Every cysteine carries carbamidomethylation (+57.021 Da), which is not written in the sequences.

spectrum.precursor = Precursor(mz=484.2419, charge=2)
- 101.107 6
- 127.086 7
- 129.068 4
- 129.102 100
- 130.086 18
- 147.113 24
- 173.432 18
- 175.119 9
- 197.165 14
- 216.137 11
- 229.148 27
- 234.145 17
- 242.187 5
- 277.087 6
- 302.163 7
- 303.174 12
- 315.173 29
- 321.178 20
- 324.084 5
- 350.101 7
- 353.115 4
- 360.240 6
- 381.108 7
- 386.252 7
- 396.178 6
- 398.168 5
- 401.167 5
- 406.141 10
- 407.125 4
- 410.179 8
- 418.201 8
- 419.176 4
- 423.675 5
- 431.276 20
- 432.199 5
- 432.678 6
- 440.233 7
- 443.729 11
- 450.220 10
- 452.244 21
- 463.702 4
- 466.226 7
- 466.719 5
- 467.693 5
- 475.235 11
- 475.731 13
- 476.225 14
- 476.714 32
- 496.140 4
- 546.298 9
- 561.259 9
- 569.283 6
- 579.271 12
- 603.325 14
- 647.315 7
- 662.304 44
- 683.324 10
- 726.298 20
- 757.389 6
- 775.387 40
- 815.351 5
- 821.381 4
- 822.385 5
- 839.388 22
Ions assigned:
m/z 101.11: a1
m/z 129.10: y1-H2O
m/z 130.09: y1-NH3
m/z 147.11: y1
m/z 216.14: y2-H2O
m/z 234.15: y2
m/z 242.19: b2
m/z 321.18: y3
m/z 450.22: y4
m/z 452.24: prec-CH4SO++
m/z 475.24: prec-H2O++
m/z 475.73: prec-NH3++
m/z 561.26: y5-H2O
m/z 579.27: y5
m/z 647.32: b5
m/z 662.30: y6-CH4SO
m/z 726.30: y6
m/z 775.39: y7-CH4SO
m/z 821.38: b7
m/z 822.39: b7 isotope
m/z 839.39: y7
Peptide call: KLM(ox)EESSK [very high, 99%]
Modifications: oxidation on M3 | Precursor mass error: +0.1 ppm | Intensity explained: 51% | Bond coverage: 7 of 7 | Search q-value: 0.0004 | Species: Fusobacterium nucleatum | Measured neutral mass: 966.469 Da | Stretches of unproven order: none

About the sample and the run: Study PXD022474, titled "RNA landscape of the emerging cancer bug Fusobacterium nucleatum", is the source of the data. This one is from Fusobacterium nucleatum subsp. nucleatum ATCC 23726. Protein digestion was performed with trypsin. Instrument: Orbitrap Fusion; fragmentation: HCD.